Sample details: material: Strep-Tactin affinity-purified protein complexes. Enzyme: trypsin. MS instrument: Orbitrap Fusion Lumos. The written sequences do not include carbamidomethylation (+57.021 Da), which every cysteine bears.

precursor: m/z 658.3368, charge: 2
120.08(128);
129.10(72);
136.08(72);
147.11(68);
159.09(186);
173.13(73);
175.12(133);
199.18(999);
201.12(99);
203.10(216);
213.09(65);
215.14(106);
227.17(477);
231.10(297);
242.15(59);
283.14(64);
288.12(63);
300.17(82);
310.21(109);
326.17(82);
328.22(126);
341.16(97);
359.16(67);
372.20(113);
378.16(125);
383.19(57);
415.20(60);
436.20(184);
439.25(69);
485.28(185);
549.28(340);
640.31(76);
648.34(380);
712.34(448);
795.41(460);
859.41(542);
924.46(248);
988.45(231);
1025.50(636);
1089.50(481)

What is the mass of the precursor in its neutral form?
The calculation (m/z − 1.00728) × 2 returns 1314.659 Da.

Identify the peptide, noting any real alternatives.
LLTEFYLNM(+15.99)R (confidence 0.99)

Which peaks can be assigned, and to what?
199.18 (a2); 1025.50 (y8-CH4SO); 859.41 (y6); 1089.50 (y8); 227.17 (b2); 795.41 (y6-CH4SO); 712.34 (y5); 648.34 (y5-CH4SO); 549.28 (y4); 231.10 (internal TE); 924.46 (y7-CH4SO); 988.45 (y7); 203.10 (internal TE-CO); 485.28 (y4-CH4SO); 436.20 (y3); 175.12 (y1); 120.08 (imm F); 328.22 (b3); 378.16 (internal TEF); 372.20 (y3-CH4SO); 310.21 (b3-H2O); 215.14 (internal LT); 136.08 (imm Y); 439.25 (b4-H2O); 213.09 (internal TE-H2O)

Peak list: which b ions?
b2 and b3.

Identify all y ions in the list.
y1, y3, y4, y5, y6, y7 and y8.

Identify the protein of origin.
DNA helicase (MMJJ_10660, A0A2L1CAU2), residues 551 to 560 (not unique: other genes encoding it, 6).